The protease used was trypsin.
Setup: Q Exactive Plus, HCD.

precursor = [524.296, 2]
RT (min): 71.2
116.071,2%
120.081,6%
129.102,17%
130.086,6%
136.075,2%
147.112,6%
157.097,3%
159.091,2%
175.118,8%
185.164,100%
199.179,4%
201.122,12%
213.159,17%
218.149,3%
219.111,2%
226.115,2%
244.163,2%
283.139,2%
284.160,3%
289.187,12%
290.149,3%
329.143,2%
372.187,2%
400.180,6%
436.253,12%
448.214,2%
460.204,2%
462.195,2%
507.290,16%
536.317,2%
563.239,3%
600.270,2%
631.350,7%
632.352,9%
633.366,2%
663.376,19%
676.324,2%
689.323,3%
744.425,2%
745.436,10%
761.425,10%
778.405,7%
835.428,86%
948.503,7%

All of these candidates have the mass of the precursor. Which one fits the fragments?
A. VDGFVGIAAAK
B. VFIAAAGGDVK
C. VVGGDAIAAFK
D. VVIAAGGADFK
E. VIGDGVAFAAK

Answer: E (VIGDGVAFAAK). Matches among the b and y ions: 4 for A, 2 for B, 3 for C, 2 for D and 10 for E.

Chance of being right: 0.99
Fragment matches:
147.112  y1+ +K
218.149  y2+ +A
289.187  y3+ +A
436.253  y4+ +F
507.290  y5+ +A
663.376  y7+ +GV
778.405  y8+ +D
835.428  y9+ +G
948.503  y10+ +I
213.159  b2+ +VI
129.102  y1-H2O+
130.086  y1-NH3+
201.122  y2-NH3+
185.164  a2+
157.097  internal GV
219.111  internal AF
290.149  internal AFA
329.143  internal GDGV
120.081  imm(F)